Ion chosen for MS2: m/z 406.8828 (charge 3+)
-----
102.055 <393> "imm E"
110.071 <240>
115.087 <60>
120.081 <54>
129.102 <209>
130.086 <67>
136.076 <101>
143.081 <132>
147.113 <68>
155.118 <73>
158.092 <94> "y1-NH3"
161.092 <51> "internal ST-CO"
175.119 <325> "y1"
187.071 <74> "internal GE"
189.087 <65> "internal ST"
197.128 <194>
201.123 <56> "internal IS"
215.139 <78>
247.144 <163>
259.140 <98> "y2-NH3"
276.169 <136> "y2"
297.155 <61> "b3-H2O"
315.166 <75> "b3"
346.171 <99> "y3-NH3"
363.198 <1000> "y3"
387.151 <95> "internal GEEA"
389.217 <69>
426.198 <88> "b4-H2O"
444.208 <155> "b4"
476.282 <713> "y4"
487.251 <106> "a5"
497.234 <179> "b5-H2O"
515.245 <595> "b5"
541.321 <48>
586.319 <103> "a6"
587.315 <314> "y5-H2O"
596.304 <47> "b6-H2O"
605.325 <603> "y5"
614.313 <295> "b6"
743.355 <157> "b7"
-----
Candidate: KGEEAVEISTR [firm, 99%]
Modifications: none | Molecular formula: C50H87N15O20 | Calculated monoisotopic mass: 1217.6252 Da | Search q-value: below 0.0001 | Source protein: G patch domain-containing protein 4 (Dmel\CG15561, Q9V9Z8) | Protein positions: 81-91 | Precursor neutral mass: 1217.627 Da | Stretches of unproven order: K1-E3

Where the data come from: Sample source (organism): Drosophila melanogaster. The proteins had been digested by trypsin. Fragmentation by HCD; spectra measured on Q Exactive.